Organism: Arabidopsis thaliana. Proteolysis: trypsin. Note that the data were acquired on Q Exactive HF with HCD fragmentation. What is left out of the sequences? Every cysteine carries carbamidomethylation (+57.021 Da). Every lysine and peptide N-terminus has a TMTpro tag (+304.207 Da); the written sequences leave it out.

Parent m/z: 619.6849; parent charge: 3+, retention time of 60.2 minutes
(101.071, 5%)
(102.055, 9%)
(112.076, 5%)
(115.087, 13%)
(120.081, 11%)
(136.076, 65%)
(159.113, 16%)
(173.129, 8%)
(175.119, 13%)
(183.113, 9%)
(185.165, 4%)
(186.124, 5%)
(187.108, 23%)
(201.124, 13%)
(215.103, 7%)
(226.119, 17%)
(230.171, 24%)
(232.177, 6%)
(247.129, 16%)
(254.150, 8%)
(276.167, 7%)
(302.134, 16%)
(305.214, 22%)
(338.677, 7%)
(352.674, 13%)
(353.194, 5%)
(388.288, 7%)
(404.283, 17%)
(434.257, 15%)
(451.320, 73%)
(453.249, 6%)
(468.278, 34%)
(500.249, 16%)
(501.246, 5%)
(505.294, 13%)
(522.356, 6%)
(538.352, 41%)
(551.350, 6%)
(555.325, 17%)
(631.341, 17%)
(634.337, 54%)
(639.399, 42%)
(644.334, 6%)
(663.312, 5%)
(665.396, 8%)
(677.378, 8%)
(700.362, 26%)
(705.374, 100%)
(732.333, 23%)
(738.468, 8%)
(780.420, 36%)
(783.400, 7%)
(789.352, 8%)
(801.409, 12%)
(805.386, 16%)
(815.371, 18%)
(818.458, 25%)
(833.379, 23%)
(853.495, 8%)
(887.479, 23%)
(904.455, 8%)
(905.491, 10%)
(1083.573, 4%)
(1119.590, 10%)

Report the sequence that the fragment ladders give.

For precursor m/z 619.6849 and charge 3+: neutral mass 1856.033 Da.

y series, read from the C-terminus, starting from water plus a proton (19.018):
y1 451.320: +432.302 = K(+304.21)
y2 538.352: +87.032 = S
y3 639.399: +101.047 = T
y4 738.468: +99.069 = V
y5 853.495: +115.027 = D
End of the y ladder to MH+: 1003.55 = a stretch of undetermined residues

b series, read from the N-terminus, starting from a proton (1.007):
b1 434.257: +433.250 = E with the terminal +304.21
b2 505.294: +71.037 = A
b3 634.337: +129.043 = E
b4 705.374: +71.037 = A
b5 818.458: +113.084 = L/I
b6 905.491: +87.033 = S
b8 1119.590: +214.099 = a gap that may be D + V (this step gives no order)

Across the two ladders, b 905.491 to the complement of y 853.495: 99.06 = V

The matched peptide reads EAEAISVDVTSK and has a calculated mass of 1856.039 Da. These steps cannot tell L from I.

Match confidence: high
Annotation: 102.055 is immonium E; 159.113 is internal SV-CO; 173.129 is internal IS-CO; 183.113 is internal IS-H2O; 187.108 is internal SV; 201.124 is internal IS; 215.103 is internal VD; 302.134 is internal SVD; 305.214 is intact tag; 434.257 is b_1+; 451.320 is y_1+; 505.294 is b_2+; 538.352 is y_2+; 634.337 is b_3+; 639.399 is y_3+; 677.378 is a_4+; 705.374 is b_4+; 738.468 is y_4+; 818.458 is b_5+; 853.495 is y_5+; 887.479 is b_6-H2O+; 905.491 is b_6+; 1119.590 is b_8+